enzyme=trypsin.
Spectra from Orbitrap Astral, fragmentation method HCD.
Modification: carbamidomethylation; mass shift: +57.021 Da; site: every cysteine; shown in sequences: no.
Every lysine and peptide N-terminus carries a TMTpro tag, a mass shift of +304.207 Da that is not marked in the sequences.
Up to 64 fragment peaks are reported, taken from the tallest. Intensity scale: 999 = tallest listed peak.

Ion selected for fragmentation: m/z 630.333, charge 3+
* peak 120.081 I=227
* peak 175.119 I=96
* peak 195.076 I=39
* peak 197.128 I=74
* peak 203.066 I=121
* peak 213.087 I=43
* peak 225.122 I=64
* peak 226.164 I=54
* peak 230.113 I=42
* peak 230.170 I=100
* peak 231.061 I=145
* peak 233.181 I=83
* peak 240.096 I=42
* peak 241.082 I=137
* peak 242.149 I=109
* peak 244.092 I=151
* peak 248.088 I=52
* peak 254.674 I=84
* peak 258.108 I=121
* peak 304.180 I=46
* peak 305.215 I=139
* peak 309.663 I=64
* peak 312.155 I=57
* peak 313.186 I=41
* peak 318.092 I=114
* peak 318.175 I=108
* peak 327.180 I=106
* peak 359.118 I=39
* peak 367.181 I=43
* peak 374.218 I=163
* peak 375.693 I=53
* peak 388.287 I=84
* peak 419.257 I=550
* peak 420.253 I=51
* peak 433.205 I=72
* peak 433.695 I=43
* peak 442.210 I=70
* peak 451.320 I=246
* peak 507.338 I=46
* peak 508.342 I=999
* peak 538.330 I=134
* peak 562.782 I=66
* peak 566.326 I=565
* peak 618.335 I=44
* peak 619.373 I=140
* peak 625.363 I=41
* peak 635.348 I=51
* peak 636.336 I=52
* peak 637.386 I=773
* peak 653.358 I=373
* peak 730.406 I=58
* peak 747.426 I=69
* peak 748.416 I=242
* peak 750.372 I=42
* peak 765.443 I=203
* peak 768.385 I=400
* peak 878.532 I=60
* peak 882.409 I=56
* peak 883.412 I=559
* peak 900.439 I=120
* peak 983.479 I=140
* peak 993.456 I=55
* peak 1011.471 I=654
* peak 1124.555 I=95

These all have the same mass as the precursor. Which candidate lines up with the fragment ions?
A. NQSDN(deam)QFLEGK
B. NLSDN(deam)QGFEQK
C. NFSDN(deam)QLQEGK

C
Series b and y, matched ions: 6 for A, 4 for B and 14 for C.

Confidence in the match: 0.99
Peak annotations: 451.320 is y1, 226.164 is y1^2, 508.342 is y2, 254.674 is y2^2, 637.386 is y3, 765.443 is y4, 878.532 is y5, 419.257 is b1, 566.326 is b2, 653.358 is b3, 768.385 is b4, 883.412 is b5, 1011.471 is b6, 1124.555 is b7, 619.373 is y3-H2O, 747.426 is y4-H2O, 748.416 is y4-NH3, 374.218 is y4-H2O^2, 635.348 is b3-H2O, 636.336 is b3-NH3, 750.372 is b4-H2O, 993.456 is b6-H2O, 538.330 is a2, 625.363 is a3, 983.479 is a6, 203.066 is internal SD, 230.113 is internal QE-CO, 231.061 is internal DN(deam), 240.096 is internal QE-H2O, 242.149 is internal QL, 244.092 is internal N(deam)Q, 258.108 is internal QE, 318.092 is internal SDN(deam), 359.118 is internal DN(deam)Q, 120.081 is imm(F), 305.215 is intact tag